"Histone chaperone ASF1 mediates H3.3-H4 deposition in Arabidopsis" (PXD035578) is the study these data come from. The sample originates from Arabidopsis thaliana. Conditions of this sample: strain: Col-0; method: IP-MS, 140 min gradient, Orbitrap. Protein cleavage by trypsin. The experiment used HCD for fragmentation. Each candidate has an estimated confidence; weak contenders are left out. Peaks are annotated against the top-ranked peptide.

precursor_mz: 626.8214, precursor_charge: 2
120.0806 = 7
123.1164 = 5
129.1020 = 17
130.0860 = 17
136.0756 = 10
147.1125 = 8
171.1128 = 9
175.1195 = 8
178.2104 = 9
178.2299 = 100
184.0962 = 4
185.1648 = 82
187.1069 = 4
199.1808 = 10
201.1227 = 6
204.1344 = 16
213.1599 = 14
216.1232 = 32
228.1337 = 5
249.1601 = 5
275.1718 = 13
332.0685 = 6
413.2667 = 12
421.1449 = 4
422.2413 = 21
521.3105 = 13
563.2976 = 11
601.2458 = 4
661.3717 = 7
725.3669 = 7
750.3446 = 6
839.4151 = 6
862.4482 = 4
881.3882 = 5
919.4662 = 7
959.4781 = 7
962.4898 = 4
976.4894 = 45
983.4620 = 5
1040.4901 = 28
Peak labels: 147.11 y(1), 204.13 y(2), 275.17 y(3), 422.24 y(4), 521.31 y(5), 725.37 y(7), 839.42 y(8), 983.46 y(10), 1040.49 y(11), 213.16 b(2), 129.10 y(1)-H2O, 130.09 y(1)-NH3, 187.11 y(2)-NH3, 661.37 y(7)-CH4SO, 862.45 y(9)-CH4SO, 919.47 y(10)-CH4SO, 976.49 y(11)-CH4SO, 185.16 a(2), 171.11 internal IG, 228.13 internal IGG, 120.08 Imm-F
Best candidate: VIGGSNGM[Oxidation]VFAGK
Estimated confidence: confident, 99%
Modifications: oxidation on M8
Chemical formula: C54H89N15O17S
Precursor mass error: +0.1 ppm
Matched intensity: 58%
Bond coverage: 9 of 12
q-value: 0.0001
Measured neutral mass: 1251.628 Da
Order not shown by the fragments: V1-I2, G4-S5, G7-M8